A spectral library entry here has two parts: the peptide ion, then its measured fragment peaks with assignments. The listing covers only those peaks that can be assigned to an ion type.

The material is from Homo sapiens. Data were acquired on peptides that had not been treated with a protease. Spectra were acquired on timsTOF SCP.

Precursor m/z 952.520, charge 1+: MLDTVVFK
217.0820;6.2 internal DT
245.1330;7.7 b2
294.1870;21.7 y2
330.1730;21.3 internal LDT
360.1660;18.0 b3
393.2510;27.4 y3
415.2170;18.6 internal DTVV
443.1940;59.2 b4-H2O
461.2040;100.0 b4
492.3240;4.6 y4
532.2800;42.0 a5
542.2640;64.3 b5-H2O
560.2770;72.3 b5
593.3650;13.5 y5
641.3340;19.1 b6-H2O
659.3370;22.1 b6
708.3980;28.2 y6
821.4810;8.3 y7
934.5200;6.0 precursor-H2O
Conf.: 0.99

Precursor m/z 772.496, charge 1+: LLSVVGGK
227.1760;15.4 b2
261.1600;24.5 y3
286.1760;7.9 internal SVV
314.2100;25.1 b3
360.2280;60.8 y4
395.2660;51.1 b4-H2O
399.2610;16.5 internal LSVV
413.2830;15.9 b4
459.2930;46.2 y5
484.3550;9.2 a5
494.3400;13.7 b5-H2O
495.3370;4.6 b5-H2O isotope
512.3470;23.6 b5
546.3270;100.0 y6
569.3600;24.6 b6
608.3710;7.3 b7-H2O
754.4840;6.9 precursor-H2O
Conf.: 0.99